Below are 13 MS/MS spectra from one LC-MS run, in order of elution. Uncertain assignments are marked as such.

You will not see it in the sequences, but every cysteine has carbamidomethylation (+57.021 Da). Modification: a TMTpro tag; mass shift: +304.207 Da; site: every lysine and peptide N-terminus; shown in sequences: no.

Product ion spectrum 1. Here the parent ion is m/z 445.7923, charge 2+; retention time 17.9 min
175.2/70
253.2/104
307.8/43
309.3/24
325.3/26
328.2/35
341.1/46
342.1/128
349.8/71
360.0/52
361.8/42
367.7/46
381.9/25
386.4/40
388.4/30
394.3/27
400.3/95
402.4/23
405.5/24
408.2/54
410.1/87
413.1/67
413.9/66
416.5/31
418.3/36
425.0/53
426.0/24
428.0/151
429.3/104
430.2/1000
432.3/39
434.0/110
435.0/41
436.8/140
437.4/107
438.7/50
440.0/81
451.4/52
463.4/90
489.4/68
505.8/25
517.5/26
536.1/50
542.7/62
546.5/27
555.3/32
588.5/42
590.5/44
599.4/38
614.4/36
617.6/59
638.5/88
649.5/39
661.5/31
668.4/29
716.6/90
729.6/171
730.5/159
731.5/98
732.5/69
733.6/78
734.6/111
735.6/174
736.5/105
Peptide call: unassigned

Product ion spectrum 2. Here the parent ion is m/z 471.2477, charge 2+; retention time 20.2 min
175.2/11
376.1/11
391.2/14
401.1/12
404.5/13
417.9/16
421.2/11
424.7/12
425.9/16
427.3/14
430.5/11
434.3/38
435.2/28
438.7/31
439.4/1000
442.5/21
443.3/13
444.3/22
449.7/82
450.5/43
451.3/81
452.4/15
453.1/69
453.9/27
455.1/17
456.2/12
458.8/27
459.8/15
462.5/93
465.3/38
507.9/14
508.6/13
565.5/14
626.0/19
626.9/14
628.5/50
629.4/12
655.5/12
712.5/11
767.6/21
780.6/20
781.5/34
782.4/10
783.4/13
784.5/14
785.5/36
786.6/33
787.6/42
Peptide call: no confident match

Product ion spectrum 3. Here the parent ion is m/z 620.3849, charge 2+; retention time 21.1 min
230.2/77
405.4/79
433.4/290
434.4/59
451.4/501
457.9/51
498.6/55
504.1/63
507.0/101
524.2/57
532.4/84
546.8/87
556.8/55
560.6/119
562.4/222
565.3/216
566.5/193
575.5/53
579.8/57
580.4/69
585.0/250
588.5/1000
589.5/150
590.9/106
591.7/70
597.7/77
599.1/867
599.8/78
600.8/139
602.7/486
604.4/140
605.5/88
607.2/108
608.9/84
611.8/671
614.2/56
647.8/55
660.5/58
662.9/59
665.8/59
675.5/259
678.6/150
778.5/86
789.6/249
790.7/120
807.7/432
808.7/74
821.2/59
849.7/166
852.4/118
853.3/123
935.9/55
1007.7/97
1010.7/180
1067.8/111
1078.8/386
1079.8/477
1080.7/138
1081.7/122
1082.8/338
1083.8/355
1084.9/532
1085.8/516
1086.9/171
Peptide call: unknown

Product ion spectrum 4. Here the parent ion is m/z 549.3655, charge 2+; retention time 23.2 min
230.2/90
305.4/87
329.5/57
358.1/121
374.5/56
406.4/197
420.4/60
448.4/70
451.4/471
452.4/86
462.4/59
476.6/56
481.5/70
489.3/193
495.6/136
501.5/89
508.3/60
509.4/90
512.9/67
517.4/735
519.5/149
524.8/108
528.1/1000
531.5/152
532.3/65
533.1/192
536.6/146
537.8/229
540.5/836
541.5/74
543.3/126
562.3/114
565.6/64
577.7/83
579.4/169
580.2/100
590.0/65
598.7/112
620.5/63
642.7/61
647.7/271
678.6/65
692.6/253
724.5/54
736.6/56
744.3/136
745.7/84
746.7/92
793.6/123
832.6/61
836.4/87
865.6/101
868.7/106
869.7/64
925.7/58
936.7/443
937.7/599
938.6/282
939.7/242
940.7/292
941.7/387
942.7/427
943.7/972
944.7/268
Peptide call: no peptide assigned

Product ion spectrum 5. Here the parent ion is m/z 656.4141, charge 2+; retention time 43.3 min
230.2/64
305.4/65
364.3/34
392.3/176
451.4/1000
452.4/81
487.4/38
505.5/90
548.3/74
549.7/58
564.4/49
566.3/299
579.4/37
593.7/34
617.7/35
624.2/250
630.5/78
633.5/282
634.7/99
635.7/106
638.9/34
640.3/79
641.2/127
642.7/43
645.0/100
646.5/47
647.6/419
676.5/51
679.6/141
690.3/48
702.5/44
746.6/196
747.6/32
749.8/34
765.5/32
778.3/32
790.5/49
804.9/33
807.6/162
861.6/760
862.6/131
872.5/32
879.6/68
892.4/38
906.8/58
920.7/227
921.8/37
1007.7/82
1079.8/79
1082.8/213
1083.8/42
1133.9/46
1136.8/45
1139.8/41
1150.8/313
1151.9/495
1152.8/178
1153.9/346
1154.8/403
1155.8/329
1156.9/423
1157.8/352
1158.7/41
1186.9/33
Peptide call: SITASPK
Conf.: 30%
Assignments: [(364.3, "a1"), (392.3, "b1"), (451.4, "y1"), (452.4, "y1 13C"), (487.4, "b2-18"), (505.5, "b2"), (548.3, "y2"), (635.7, "y3"), (647.6, "precursor-18^2"), (746.6, "b5-18"), (747.6, "b5-18 13C"), (790.5, "y5-17"), (807.6, "y5"), (861.6, "b6"), (862.6, "b6 13C"), (920.7, "y6"), (921.8, "y6 13C")]

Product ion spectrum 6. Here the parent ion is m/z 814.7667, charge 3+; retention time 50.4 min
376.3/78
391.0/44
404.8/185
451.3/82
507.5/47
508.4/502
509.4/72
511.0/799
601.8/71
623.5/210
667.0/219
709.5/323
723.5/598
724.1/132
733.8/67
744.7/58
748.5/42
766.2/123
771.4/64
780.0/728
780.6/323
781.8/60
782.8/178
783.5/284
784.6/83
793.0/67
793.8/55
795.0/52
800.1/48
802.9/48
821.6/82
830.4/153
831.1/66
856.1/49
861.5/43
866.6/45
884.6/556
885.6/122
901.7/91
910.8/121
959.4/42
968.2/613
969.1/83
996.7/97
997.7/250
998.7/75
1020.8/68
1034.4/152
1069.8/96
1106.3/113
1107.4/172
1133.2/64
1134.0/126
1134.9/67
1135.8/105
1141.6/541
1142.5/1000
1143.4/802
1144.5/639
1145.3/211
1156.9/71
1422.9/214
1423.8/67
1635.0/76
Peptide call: unassigned

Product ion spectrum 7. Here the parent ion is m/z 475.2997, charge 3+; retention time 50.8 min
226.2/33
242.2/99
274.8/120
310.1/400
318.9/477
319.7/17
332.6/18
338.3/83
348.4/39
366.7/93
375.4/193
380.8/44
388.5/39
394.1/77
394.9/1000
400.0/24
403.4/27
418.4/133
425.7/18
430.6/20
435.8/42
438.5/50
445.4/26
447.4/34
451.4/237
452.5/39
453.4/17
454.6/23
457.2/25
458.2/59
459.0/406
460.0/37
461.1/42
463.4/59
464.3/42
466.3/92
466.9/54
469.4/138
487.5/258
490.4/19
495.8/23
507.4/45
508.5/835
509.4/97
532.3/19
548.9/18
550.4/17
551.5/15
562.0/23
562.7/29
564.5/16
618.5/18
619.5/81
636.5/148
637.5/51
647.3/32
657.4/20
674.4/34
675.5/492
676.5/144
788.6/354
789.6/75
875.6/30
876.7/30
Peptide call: AEGLLQGK
Conf.: 90%
Precursor mass error: +5.7 ppm; Share of listed intensity explained: 71%
Assignments: [(226.2, "y1^2"), (318.9, "y3^2"), (338.3, "b4^2"), (348.4, "a1"), (375.4, "y4^2"), (394.9, "b5^2"), (451.4, "y1"), (452.5, "y1 13C"), (459.0, "b6^2"), (469.4, "precursor-18^3"), (487.5, "b7^2 or b2-18"), (508.5, "y2"), (509.4, "y2 13C"), (619.5, "y3-17"), (636.5, "y3"), (637.5, "y3 13C"), (657.4, "b4-18"), (675.5, "b4"), (676.5, "b4 13C"), (788.6, "b5"), (789.6, "b5 13C")]

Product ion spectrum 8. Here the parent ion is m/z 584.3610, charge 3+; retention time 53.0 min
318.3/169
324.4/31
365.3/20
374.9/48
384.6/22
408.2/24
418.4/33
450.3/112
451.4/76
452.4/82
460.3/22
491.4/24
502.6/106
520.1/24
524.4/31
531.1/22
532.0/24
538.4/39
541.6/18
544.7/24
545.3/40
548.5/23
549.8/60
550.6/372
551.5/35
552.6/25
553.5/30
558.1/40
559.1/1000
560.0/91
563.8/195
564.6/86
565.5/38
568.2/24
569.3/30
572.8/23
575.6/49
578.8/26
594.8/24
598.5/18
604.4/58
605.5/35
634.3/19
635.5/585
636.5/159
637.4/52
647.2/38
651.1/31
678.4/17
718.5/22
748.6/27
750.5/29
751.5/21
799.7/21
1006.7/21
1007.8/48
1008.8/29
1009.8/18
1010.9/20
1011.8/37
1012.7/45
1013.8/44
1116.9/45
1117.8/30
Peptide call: unidentified

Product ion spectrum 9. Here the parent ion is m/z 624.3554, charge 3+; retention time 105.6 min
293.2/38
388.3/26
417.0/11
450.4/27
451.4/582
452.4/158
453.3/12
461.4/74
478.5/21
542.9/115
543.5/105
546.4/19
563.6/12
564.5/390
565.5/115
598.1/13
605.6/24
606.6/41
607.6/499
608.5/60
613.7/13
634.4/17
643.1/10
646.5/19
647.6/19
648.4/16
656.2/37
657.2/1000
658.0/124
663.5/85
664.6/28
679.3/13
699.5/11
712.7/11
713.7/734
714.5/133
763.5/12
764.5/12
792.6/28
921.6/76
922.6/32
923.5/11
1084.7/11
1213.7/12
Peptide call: none found

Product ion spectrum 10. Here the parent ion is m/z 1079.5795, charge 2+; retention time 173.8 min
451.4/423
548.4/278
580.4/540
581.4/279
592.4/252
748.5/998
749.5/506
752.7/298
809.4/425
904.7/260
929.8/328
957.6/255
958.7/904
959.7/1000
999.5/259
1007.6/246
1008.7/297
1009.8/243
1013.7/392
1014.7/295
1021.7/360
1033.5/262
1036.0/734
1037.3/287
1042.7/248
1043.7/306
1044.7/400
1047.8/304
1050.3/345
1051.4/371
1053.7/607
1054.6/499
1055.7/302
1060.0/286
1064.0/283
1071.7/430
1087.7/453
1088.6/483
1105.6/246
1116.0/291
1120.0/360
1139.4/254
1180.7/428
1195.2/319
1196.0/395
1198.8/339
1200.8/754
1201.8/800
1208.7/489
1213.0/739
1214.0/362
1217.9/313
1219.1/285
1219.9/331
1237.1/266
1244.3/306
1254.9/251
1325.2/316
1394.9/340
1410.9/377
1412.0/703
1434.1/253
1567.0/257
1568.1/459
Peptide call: MGSPAPLLPGDLLGGGSDSI
Conf.: 75%
Assignments: [(580.4, "b3"), (592.4, "y7"), (748.5, "b5"), (749.5, "b5 13C"), (958.7, "b7"), (1043.7, "a8"), (1053.7, "b8-18"), (1054.6, "b8-18 13C"), (1071.7, "b8"), (1087.7, "y12"), (1200.8, "y13"), (1410.9, "y15"), (1567.0, "b13")]

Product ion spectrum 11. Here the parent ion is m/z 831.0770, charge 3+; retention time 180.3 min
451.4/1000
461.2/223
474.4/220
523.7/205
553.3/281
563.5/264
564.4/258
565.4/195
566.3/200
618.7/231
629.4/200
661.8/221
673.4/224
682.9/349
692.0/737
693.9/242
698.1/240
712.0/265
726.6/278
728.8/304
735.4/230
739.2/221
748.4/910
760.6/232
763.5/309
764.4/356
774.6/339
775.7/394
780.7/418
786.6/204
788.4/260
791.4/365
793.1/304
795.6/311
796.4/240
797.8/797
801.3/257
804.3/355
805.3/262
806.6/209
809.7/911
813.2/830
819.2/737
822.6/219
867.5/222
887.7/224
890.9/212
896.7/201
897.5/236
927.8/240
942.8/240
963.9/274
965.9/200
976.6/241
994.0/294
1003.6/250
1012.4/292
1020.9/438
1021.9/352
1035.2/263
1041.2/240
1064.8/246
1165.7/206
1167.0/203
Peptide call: not identified

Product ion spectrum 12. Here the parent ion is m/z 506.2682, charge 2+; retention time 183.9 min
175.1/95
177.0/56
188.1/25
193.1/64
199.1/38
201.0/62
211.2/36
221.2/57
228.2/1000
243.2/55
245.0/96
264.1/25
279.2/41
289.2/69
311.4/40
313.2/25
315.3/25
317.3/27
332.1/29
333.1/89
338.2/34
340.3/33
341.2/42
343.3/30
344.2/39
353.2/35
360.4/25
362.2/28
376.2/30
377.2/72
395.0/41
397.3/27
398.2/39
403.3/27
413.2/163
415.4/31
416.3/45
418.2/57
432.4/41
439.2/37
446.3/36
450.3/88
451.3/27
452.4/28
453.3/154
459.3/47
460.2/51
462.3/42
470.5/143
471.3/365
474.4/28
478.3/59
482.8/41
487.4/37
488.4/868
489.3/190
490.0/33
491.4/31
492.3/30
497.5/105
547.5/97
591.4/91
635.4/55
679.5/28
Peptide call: no peptide assigned

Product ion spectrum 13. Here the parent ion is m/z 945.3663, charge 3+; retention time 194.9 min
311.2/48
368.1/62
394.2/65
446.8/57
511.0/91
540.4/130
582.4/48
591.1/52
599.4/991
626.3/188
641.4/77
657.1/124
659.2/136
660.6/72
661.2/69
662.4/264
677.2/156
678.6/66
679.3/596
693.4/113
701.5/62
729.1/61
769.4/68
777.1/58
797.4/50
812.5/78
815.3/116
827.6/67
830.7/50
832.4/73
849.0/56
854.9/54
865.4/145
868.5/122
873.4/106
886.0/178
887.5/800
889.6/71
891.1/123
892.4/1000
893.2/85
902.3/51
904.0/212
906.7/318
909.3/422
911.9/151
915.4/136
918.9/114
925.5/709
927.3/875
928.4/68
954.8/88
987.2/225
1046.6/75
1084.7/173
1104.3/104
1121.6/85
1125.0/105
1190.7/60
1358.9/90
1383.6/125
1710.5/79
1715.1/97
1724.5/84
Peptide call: none found

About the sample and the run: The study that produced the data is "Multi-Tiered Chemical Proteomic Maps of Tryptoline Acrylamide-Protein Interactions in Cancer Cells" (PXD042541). Biological source: Homo sapiens. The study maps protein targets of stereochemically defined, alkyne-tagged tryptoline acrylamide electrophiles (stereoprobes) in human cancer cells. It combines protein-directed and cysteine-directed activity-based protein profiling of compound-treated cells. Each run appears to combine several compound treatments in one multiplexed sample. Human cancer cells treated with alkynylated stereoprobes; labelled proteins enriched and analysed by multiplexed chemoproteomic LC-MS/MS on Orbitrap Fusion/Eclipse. Sample details: strain: Ramos; material: cells. Digestion was done with trypsin. Frag. method: CID. Fragment m/z values are accurate only to about 0.5.